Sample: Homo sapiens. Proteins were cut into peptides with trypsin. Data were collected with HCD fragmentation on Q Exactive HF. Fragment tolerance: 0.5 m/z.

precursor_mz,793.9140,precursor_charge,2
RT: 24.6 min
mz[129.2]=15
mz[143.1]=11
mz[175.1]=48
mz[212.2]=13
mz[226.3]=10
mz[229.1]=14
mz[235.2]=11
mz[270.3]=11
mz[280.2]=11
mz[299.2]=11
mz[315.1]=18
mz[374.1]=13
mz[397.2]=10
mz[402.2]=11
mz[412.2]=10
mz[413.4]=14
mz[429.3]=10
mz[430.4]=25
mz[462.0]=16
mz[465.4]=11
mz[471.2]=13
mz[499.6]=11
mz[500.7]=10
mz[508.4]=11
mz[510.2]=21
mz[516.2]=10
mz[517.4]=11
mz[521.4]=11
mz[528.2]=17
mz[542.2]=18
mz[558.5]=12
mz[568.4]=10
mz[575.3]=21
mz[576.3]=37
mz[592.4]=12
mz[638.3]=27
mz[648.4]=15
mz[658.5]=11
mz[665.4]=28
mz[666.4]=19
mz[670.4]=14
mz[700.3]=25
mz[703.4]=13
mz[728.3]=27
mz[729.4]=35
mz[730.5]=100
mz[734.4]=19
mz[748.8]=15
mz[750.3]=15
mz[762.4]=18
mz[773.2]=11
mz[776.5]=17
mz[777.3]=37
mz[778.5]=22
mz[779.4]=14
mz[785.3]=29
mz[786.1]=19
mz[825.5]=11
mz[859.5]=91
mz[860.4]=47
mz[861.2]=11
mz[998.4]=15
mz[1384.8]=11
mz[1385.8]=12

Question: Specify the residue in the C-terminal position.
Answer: R = arginine.

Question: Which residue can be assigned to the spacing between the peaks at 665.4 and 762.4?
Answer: Spacing 97.0 -> proline (P), residue mass 97.1.

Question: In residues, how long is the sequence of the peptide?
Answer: 15 residues long.

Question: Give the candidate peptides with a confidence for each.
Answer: GLSGPC(+57.02)RPPPPPQAR (confidence 99%)

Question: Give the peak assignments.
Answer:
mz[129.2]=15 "?"
mz[143.1]=11 "a2"
mz[175.1]=48 "y1"
mz[212.2]=13 "?"
mz[226.3]=10 "?"
mz[229.1]=14 "y2-NH3"
mz[235.2]=11 "?"
mz[270.3]=11 "?"
mz[280.2]=11 "?"
mz[299.2]=11 "?"
mz[315.1]=18 "b4"
mz[374.1]=13 "y3"
mz[397.2]=10 "?"
mz[402.2]=11 "?"
mz[412.2]=10 "b5"
mz[413.4]=14 "?"
mz[429.3]=10 "?"
mz[430.4]=25 "y8++"
mz[462.0]=16 "?"
mz[465.4]=11 "?"
mz[471.2]=13 "y4"
mz[499.6]=11 "?"
mz[500.7]=10 "?"
mz[508.4]=11 "y9++"
mz[510.2]=21 "?"
mz[516.2]=10 "?"
mz[517.4]=11 "?"
mz[521.4]=11 "?"
mz[528.2]=17 "?"
mz[542.2]=18 "?"
mz[558.5]=12 "?"
mz[568.4]=10 "y5"
mz[575.3]=21 "?"
mz[576.3]=37 "?"
mz[592.4]=12 "?"
mz[638.3]=27 "?"
mz[648.4]=15 "?"
mz[658.5]=11 "?"
mz[665.4]=28 "y6"
mz[666.4]=19 "?"
mz[670.4]=14 "?"
mz[700.3]=25 "?"
mz[703.4]=13 "?"
mz[728.3]=27 "b7"
mz[729.4]=35 "?"
mz[730.5]=100 "?"
mz[734.4]=19 "?"
mz[748.8]=15 "?"
mz[750.3]=15 "?"
mz[762.4]=18 "y7"
mz[773.2]=11 "?"
mz[776.5]=17 "?"
mz[777.3]=37 "?"
mz[778.5]=22 "?"
mz[779.4]=14 "?"
mz[785.3]=29 "?"
mz[786.1]=19 "?"
mz[825.5]=11 "b8"
mz[859.5]=91 "y8"
mz[860.4]=47 "y8 iso1"
mz[861.2]=11 "?"
mz[998.4]=15 "y9-NH3"
mz[1384.8]=11 "?"
mz[1385.8]=12 "?"